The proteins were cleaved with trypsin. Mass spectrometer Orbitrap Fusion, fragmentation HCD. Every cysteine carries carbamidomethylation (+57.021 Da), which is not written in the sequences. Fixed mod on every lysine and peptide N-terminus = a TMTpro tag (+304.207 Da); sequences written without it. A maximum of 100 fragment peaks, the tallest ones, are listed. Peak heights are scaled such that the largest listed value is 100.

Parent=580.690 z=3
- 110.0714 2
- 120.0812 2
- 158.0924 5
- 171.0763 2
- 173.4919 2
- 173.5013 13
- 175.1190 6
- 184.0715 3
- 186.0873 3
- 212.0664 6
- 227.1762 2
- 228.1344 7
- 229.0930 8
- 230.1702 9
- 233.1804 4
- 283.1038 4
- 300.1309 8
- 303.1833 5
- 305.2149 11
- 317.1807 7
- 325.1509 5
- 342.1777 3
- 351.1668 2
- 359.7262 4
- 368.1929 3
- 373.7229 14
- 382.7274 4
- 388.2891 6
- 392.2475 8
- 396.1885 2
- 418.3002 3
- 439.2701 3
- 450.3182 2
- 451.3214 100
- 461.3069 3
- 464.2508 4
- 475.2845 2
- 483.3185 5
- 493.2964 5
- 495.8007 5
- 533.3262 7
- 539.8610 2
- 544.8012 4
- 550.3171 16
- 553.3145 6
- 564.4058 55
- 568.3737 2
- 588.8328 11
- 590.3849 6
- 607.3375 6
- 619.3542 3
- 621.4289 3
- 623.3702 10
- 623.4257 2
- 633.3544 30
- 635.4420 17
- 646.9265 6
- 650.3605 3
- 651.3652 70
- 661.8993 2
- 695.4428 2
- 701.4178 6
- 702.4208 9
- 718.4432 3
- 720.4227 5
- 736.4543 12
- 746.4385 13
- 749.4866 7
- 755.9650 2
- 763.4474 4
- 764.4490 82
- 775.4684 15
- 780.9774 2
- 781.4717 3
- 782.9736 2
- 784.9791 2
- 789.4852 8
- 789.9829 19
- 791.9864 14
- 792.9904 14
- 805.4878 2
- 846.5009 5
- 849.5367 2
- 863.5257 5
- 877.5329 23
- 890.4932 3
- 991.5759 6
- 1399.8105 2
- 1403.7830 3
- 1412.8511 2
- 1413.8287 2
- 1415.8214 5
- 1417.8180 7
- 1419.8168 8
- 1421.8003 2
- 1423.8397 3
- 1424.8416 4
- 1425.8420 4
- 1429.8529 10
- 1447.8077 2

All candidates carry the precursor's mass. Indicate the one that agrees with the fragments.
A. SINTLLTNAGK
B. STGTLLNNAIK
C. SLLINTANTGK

Candidate B, STGTLLNNAIK.

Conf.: 99%
Fragment assignments:
- 158.09: internal NA-CO
- 186.09: internal NA
- 227.18: internal LL
- 228.13: internal LN
- 229.09: internal NN
- 300.13: internal NNA
- 305.21: tag ion
- 342.18: internal LNN
- 392.25: b1
- 451.32: y1
- 475.28: b2-H2O
- 493.30: b2
- 550.32: b3
- 564.41: y2
- 623.37: a4
- 633.35: b4-H2O
- 635.44: y3
- 651.37: b4
- 736.45: a5
- 746.44: b5-H2O
- 749.49: y4
- 764.45: b5
- 846.50: y5-NH3
- 849.54: a6
- 863.53: y5
- 877.53: b6
- 991.58: b7